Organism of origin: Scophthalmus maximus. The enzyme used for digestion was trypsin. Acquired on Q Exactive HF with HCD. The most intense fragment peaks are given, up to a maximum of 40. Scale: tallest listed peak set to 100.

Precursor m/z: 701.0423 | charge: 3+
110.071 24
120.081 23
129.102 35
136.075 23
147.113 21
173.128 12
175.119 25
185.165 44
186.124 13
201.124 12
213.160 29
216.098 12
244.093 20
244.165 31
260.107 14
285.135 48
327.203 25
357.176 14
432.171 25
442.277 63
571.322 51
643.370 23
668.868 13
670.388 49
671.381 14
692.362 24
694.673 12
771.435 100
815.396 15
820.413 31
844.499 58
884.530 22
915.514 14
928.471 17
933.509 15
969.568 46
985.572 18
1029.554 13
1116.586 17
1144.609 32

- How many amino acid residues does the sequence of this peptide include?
  Residue count: 20.

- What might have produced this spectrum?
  {"LVNVTNASETSTLTVEPAVR": "very strong, 99%"}

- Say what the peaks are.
  173.128 -> VT-CO internal, 175.119 -> y1, 185.165 -> a2, 201.124 -> VT internal, 213.160 -> b2, 216.098 -> TN internal, 327.203 -> b3, 442.277 -> y4, 571.322 -> y5, 670.388 -> y6, 771.435 -> y7, 928.471 -> b9, 985.572 -> y9

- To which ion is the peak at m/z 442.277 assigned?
  You are looking at y4 at m/z 442.277, which corresponds to the last 4 residues (PAVR), charge 1+.

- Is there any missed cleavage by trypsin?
  None were missed.